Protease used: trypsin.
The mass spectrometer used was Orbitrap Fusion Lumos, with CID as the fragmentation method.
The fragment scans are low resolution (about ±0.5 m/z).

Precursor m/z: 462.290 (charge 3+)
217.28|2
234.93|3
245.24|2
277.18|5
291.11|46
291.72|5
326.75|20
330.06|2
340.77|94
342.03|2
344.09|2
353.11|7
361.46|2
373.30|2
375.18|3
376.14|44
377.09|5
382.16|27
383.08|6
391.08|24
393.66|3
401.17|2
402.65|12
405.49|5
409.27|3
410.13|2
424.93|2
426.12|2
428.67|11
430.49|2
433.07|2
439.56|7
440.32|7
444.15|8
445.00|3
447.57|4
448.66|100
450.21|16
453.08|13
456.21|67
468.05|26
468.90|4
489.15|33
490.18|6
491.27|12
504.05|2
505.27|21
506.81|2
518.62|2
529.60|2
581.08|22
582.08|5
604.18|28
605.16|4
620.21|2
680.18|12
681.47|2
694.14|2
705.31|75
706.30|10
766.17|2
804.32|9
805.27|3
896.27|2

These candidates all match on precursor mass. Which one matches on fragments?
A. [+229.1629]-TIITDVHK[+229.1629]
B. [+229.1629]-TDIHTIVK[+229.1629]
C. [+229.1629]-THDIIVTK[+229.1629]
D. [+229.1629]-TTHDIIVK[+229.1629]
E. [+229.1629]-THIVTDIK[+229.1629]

Option E.

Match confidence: 99%
Fragment matches: {"376.14": "y1 +K[+229.1629]", "489.15": "y2 +I", "604.18": "y3 +D", "705.31": "y4 +T", "353.11": "y4^2", "804.32": "y5 +V", "402.65": "y5^2", "468.05": "b2 +[+229.1629]-TH", "581.08": "b3 +I", "291.11": "b3^2", "680.18": "b4 +V", "340.77": "b4^2", "391.08": "b5^2 +T", "448.66": "b6^2 +D", "505.27": "b7^2 +I", "382.16": "b5-H2O^2", "439.56": "b6-H2O^2", "450.21": "y6-H2O^2 or b2-H2O", "456.21": "p-H2O^3", "377.09": "y1+i", "468.90": "b2+i", "490.18": "y2+i", "582.08": "b3+i", "605.16": "y3+i", "706.30": "y4+i", "805.27": "y5+i"}